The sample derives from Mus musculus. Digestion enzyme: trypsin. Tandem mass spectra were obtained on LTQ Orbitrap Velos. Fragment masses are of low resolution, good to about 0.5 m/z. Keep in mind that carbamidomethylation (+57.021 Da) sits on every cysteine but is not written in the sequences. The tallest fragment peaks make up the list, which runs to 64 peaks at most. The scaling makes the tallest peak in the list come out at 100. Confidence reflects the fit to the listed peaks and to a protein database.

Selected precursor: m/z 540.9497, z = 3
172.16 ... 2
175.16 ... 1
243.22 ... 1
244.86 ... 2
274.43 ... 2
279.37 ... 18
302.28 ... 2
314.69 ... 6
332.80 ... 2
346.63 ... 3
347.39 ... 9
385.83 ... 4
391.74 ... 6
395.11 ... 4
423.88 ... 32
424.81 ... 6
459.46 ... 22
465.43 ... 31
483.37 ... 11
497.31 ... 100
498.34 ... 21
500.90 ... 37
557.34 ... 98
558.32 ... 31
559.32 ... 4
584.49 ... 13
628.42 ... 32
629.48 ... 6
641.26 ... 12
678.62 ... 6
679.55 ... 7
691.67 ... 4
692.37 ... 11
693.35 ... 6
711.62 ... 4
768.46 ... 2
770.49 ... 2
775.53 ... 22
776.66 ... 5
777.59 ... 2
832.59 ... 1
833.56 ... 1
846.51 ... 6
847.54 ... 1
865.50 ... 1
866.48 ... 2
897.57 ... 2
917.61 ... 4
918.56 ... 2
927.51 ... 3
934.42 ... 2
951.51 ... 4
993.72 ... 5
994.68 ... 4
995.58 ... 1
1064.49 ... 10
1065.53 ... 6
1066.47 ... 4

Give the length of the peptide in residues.
Peptide length = 14 residues.

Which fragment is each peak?
497.31 b8++; 557.34 y5; 628.42 y6; 423.88 b7++; 465.43 y9++; 558.32 y5 iso1; 775.53 y7; 279.37 y5++; 692.37 b5; 1064.49 b9; 347.39 y3; 679.55 b12-H2O++; 846.51 b7; 629.48 y6 iso1; 314.69 y6++; 693.35 b5 iso1; 1065.53 b9 iso1; 776.66 y7 iso1; 346.63 b5++; 832.59 y8; 847.54 b7 iso1; 175.16 y1

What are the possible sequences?
LHFFM[Oxidation]PGFAPLTAR
Match probability: 0.90
Alternatives: KALMLAM[Oxidation]GYHEKGR 0.05
Different peptides fit this precursor.

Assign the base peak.
The ion b8++ accounts for m/z 497.31: the first 8 residues (LHFFMPGF), charge 2+.

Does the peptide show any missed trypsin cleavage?
No missed sites.

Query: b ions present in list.
b5, b7, b8 and b9.